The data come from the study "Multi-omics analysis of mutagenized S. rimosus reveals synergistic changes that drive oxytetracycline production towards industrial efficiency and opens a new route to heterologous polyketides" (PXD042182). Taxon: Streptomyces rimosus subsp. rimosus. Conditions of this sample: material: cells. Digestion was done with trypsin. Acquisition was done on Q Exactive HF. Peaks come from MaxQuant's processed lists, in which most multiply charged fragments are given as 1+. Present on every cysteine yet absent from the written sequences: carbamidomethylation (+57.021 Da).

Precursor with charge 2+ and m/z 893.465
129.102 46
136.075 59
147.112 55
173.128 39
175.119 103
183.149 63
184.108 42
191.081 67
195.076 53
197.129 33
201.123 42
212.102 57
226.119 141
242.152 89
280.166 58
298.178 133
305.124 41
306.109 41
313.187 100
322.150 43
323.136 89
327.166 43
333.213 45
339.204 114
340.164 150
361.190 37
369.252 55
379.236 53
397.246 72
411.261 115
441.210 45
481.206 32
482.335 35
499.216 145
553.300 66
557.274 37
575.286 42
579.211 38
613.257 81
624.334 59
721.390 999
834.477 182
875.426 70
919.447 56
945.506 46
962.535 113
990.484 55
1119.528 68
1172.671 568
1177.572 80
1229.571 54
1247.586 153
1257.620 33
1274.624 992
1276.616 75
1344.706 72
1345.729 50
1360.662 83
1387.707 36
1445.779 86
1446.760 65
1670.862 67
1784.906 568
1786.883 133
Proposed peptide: LQALIQEAACSNAGLAR
Est. probability: 0.90
Modifications: only the fixed ones | Bonds covered: 8 of 16 | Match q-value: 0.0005 | From protein: Protein involved in sporulation (SRIMR7_15770, A0ABY3Z046) | Protein positions: 15-31 | Organism: Streptomyces rimosus | Neutral mass: 1784.915 Da
Annotated peaks:
y12 1247.586
y1 175.119
b3 313.187
b2 242.152
y13 1360.662
y11 1119.528
y9 919.447
y10 990.484
y12-H2O 1229.571
Apparently also in the isolation window: NPQTGDPIQIPAGYSVK/2 at m/z 892.96, with y1 147.112, b2 212.102, y3 333.213, b3 340.164, b4 441.210, y5 553.300, b6 613.257, y6 624.334, y7 721.390, y8 834.477, y9 962.535, y11 1172.671, y14 1445.779